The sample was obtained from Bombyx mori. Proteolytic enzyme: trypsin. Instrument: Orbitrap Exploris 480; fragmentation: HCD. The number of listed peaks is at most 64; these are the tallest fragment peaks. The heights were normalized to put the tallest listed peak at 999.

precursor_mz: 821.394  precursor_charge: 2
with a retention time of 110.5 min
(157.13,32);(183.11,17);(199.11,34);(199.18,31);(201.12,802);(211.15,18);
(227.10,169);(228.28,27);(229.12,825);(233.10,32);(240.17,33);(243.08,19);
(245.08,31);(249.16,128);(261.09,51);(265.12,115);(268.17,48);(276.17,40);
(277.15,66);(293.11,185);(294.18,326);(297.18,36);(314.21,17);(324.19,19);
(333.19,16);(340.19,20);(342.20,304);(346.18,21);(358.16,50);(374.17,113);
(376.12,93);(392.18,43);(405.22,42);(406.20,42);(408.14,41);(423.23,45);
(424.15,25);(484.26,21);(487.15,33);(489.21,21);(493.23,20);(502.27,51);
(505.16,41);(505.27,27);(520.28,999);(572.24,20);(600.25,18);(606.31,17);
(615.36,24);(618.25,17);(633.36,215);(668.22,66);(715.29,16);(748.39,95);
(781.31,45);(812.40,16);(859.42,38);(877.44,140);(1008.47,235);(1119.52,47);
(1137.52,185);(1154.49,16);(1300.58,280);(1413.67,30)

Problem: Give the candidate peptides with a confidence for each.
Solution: DLIYEMEDLPEFK, probability 99%

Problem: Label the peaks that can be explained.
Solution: {"y4": 520.28, "b2": 229.12, "a2": 201.12, "y2": 294.18, "b3": 342.20, "y10": 1300.58, "y8": 1008.47, "y5": 633.36, "y9": 1137.52, "int(YE)": 293.11, "int(PE)": 227.10, "y7": 877.44, "int(YE-28)": 265.12, "int(PEF)": 374.17, "y6": 748.39, "int(MED)": 376.12, "y2-17": 277.15, "y4-18": 502.27, "int(EM)": 261.09, "int(EDL)": 358.16, "y9-18": 1119.52, "y3": 423.23, "y3-17": 406.20, "y3-18": 405.22, "int(EMED)": 505.16, "y2-18": 276.17, "y7-18": 859.42, "int(PE-28)": 199.11, "int(EM-28)": 233.10, "int(ED)": 245.08, "y11": 1413.67, "b4": 505.27, "int(YEM)": 424.15, "y5-18": 615.36, "int(MEDL)": 489.21, "int(LPE)": 340.19, "int(EM-18)": 243.08, "b3-18": 324.19, "int(LP)": 211.15, "a3": 314.21}